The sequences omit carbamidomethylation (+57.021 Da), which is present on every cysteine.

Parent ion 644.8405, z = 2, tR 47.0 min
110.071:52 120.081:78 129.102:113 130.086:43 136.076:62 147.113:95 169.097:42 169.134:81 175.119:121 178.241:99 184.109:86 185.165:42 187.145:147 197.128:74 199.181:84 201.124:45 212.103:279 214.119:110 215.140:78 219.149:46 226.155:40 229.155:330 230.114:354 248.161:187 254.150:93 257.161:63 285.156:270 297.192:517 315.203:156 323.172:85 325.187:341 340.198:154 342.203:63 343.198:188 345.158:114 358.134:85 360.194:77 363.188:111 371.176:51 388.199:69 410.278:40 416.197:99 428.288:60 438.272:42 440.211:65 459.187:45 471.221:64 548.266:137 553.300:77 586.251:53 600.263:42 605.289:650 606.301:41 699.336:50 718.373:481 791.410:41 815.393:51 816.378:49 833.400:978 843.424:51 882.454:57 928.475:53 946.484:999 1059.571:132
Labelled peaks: y1 147.113 | y2 248.161 | y3 363.188 | y5 548.266 | y6 605.289 | y7 718.373 | y8 833.400 | y9 946.484 | y10 1059.571 | b3 230.114 | b4 343.198 | y1-H2O 129.102 | y1-NH3 130.086 | y8-H2O 815.393 | y8-NH3 816.378 | y9-H2O 928.475 | b3-H2O 212.103 | b4-H2O 325.187 | b5-H2O 438.272 | b6-H2O 553.300 | a4 315.203 | int. TI-CO 187.145 | int. TI-H2O 197.128 | int. TI 215.140 | int. IID 342.203 | int. GGQD 358.134
Proposed sequence: AGTIIDIGGQDTK
Probability correct: 99%
Next best: nothing close
Calculated monoisotopic mass: 1287.6670 Da | Precursor mass error: -0.5 ppm | Intensity explained: 63% | Bonds covered: 9 of 12 | Precursor neutral mass: 1287.666 Da

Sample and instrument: Taxon: Moorella thermoacetica ATCC 39073. Recorded for this sample: strain: ATCC 39073. The digest was prepared with trypsin. Fragmentation was carried out by HCD, with Orbitrap Fusion Lumos as the instrument.